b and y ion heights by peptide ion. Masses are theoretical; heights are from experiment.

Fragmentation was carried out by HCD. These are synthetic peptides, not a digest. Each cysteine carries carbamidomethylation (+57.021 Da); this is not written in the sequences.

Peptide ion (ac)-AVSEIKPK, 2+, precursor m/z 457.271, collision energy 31
x: 147.113, y: 3, label: y1
x: 213.123, y: 29, label: b2
x: 244.166, y: 31, label: y2
x: 300.155, y: 6, label: b3
x: 351.213, y: 24, label: y6^2
x: 372.261, y: 16, label: y3
x: 400.747, y: 28, label: y7^2
x: 429.198, y: 4, label: b4
x: 485.345, y: 26, label: y4
x: 542.282, y: 1, label: b5
x: 614.387, y: 25, label: y5
x: 701.419, y: 100, label: y6
x: 800.488, y: 9, label: y7

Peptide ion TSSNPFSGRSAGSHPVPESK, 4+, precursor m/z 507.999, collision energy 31
x: 147.113, y: 9, label: y1
x: 189.087, y: 31, label: b2
x: 234.145, y: 50, label: y2
x: 328.684, y: 14, label: y6^2
x: 390.162, y: 2, label: b4
x: 397.214, y: 2, label: y7^2
x: 460.240, y: 68, label: y4
x: 465.904, y: 3, label: y14^3
x: 514.927, y: 4, label: y15^3
x: 547.278, y: 100, label: y16^3
x: 548.275, y: 17, label: y11^2
x: 559.309, y: 3, label: y5
x: 585.292, y: 17, label: y17^3
x: 614.303, y: 20, label: y18^3
x: 628.294, y: 1, label: b19^3
x: 643.313, y: 13, label: y19^3
x: 654.836, y: 3, label: y13^2
x: 656.361, y: 41, label: y6
x: 698.352, y: 16, label: y14^2
x: 771.887, y: 14, label: y15^2
x: 820.413, y: 45, label: y16^2
x: 877.434, y: 2, label: y17^2
x: 937.474, y: 2, label: y9

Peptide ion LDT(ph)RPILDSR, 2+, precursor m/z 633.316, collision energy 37
x: 175.119, y: 5, label: y1
x: 229.118, y: 1, label: b2
x: 262.151, y: 100, label: y2
x: 350.703, y: 1, label: y6^2
x: 377.178, y: 2, label: y3
x: 428.754, y: 6, label: y7^2
x: 490.262, y: 2, label: y4
x: 519.261, y: 2, label: y8^2
x: 566.233, y: 1, label: b4
x: 603.346, y: 1, label: y5
x: 700.399, y: 23, label: y6
x: 1004.481, y: 2, label: b8
x: 1037.514, y: 2, label: y8

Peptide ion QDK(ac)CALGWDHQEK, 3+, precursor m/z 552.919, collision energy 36
x: 147.113, y: 26, label: y1
x: 271.140, y: 6, label: y4^2
x: 328.654, y: 4, label: y5^2
x: 404.214, y: 14, label: y3
x: 414.198, y: 25, label: b3
x: 421.693, y: 10, label: y6^2
x: 450.204, y: 40, label: y7^2
x: 506.746, y: 17, label: y8^2
x: 541.273, y: 48, label: y4
x: 542.265, y: 13, label: y9^2
x: 574.229, y: 4, label: b4
x: 622.280, y: 12, label: y10^2
x: 645.266, y: 11, label: b5
x: 656.300, y: 53, label: y5
x: 842.379, y: 23, label: y6
x: 899.401, y: 100, label: y7
x: 1012.485, y: 25, label: y8
x: 1083.522, y: 10, label: y9

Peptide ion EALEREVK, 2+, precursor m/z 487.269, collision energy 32
x: 147.113, y: 100, label: y1
x: 201.087, y: 37, label: b2
x: 246.181, y: 33, label: y2
x: 387.229, y: 26, label: y6^2
x: 422.748, y: 50, label: y7^2
x: 531.325, y: 21, label: y4
x: 660.367, y: 36, label: y5
x: 728.357, y: 43, label: b6
x: 773.452, y: 58, label: y6
x: 827.426, y: 49, label: b7
x: 844.489, y: 14, label: y7

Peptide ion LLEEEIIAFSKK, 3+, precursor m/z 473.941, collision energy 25
x: 147.113, y: 2, label: y1
x: 227.175, y: 20, label: b2
x: 255.158, y: 1, label: y4^2
x: 275.208, y: 1, label: y2
x: 290.676, y: 5, label: y5^2
x: 347.218, y: 6, label: y6^2
x: 356.218, y: 2, label: b3
x: 362.240, y: 6, label: y3
x: 403.760, y: 1, label: y7^2
x: 468.282, y: 3, label: y8^2
x: 485.261, y: 2, label: b4
x: 509.308, y: 15, label: y4
x: 532.803, y: 10, label: y9^2
x: 580.345, y: 38, label: y5
x: 597.324, y: 100, label: y10^2
x: 614.303, y: 14, label: b5
x: 653.866, y: 61, label: y11^2
x: 693.429, y: 18, label: y6
x: 727.387, y: 12, label: b6
x: 806.513, y: 4, label: y7
x: 840.471, y: 1, label: b7
x: 935.556, y: 5, label: y8
x: 1064.599, y: 3, label: y9

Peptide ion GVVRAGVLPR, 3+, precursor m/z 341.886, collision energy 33
x: 136.589, y: 1, label: y2^2
x: 157.097, y: 6, label: b2
x: 175.119, y: 24, label: y1
x: 272.172, y: 29, label: y2
x: 384.746, y: 9, label: y7^2
x: 385.256, y: 14, label: y3
x: 412.267, y: 3, label: b4
x: 434.280, y: 100, label: y8^2
x: 483.304, y: 14, label: b5
x: 483.814, y: 2, label: y9^2
x: 484.324, y: 7, label: y4
x: 540.325, y: 9, label: b6
x: 541.346, y: 11, label: y5
x: 612.383, y: 30, label: y6
x: 639.394, y: 6, label: b7

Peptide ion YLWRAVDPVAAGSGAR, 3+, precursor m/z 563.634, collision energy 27
x: 175.119, y: 3, label: y1
x: 259.638, y: 1, label: y6^2
x: 277.155, y: 6, label: b2
x: 295.156, y: 4, label: y7^2
x: 303.178, y: 4, label: y3
x: 390.210, y: 8, label: y4
x: 393.217, y: 13, label: y9^2
x: 447.231, y: 49, label: y5
x: 450.730, y: 1, label: y10^2
x: 452.737, y: 11, label: b7^2
x: 500.265, y: 1, label: y11^2
x: 501.264, y: 30, label: b8^2
x: 518.268, y: 46, label: y6
x: 550.798, y: 11, label: b9^2
x: 586.317, y: 9, label: b10^2
x: 589.305, y: 100, label: y7
x: 613.834, y: 2, label: y13^2
x: 619.335, y: 1, label: b4
x: 621.835, y: 2, label: b11^2
x: 688.374, y: 5, label: y8
x: 690.372, y: 2, label: b5
x: 706.873, y: 22, label: y14^2
x: 763.415, y: 3, label: y15^2
x: 785.426, y: 8, label: y9
x: 789.441, y: 8, label: b6
x: 900.453, y: 2, label: y10
x: 904.468, y: 46, label: b7
x: 1001.520, y: 16, label: b8
x: 1100.589, y: 9, label: b9
x: 1171.626, y: 3, label: b10

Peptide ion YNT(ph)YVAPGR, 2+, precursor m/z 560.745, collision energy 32
x: 175.119, y: 9, label: y1
x: 200.619, y: 1, label: y4^2
x: 232.140, y: 2, label: y2
x: 278.114, y: 32, label: b2
x: 329.193, y: 50, label: y3
x: 331.685, y: 2, label: y6^2
x: 400.230, y: 100, label: y4
x: 459.128, y: 14, label: b3
x: 499.299, y: 92, label: y5
x: 622.191, y: 2, label: b4
x: 662.362, y: 51, label: y6
x: 843.376, y: 3, label: y7

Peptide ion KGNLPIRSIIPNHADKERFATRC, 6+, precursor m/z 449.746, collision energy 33
x: 179.048, y: 35, label: y1
x: 186.124, y: 4, label: b2
x: 300.167, y: 45, label: b3
x: 312.197, y: 2, label: b6^2
x: 335.150, y: 2, label: y2
x: 390.248, y: 15, label: b7^2
x: 405.706, y: 9, label: y6^2
x: 413.251, y: 12, label: b4
x: 433.764, y: 49, label: b8^2
x: 436.197, y: 3, label: y3
x: 464.226, y: 45, label: y11^3
x: 470.227, y: 7, label: y7^2
x: 490.306, y: 72, label: b9^2
x: 502.241, y: 24, label: y12^3
x: 507.234, y: 3, label: y4
x: 510.303, y: 1, label: b5
x: 534.274, y: 56, label: y8^2
x: 534.592, y: 100, label: y13^3
x: 572.286, y: 3, label: y14^3
x: 591.788, y: 30, label: y9^2
x: 627.306, y: 68, label: y10^2
x: 654.303, y: 8, label: y5
x: 695.836, y: 57, label: y11^2
x: 752.857, y: 23, label: y12^2
x: 801.384, y: 16, label: y13^2
x: 866.521, y: 4, label: b8